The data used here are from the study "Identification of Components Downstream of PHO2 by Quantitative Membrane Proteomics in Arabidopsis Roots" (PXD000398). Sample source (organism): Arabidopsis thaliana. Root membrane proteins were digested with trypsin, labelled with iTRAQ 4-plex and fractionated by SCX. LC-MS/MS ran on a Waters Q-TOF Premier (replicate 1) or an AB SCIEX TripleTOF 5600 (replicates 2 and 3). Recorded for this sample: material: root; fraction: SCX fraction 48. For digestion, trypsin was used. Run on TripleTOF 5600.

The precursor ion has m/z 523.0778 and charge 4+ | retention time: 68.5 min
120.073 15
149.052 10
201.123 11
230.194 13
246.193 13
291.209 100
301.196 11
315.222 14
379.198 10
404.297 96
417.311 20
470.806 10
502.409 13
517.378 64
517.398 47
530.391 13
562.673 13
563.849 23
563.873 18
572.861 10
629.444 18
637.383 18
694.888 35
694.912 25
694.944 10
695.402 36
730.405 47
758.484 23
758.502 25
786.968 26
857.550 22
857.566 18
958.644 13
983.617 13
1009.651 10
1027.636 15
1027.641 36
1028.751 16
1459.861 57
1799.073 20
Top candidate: (+144.10)-K(+144.10)IVEVTSVEDALLLK(+144.10)
Match confidence: confident
Modified residues: an iTRAQ 4-plex tag on the N-terminus, an iTRAQ 4-plex tag on K1 and an iTRAQ 4-plex tag on K15
Elemental formula: C87[13C]9H169N20[15N]3O27
Mass error: +2.4 ppm
Matched intensity: 47%
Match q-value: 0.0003
Precursor neutral mass: 2088.282 Da
Order taken from the database: V3-E4, T6-V8
Identified fragments: 404.30 is y2+ | 517.38 is y3+ | 417.31 is b1+ | 530.39 is b2+ | 758.50 is b4+ | 857.57 is b5+ | 572.86 is b8++ | 637.38 is b9++ | 694.89 is b10++ | 730.41 is b11++ | 786.97 is b12++ | 1799.07 is b14+ | 470.81 is b6-H2O++ | 1027.64 is b7-H2O+ | 563.85 is b8-H2O++ | 201.12 is internal VT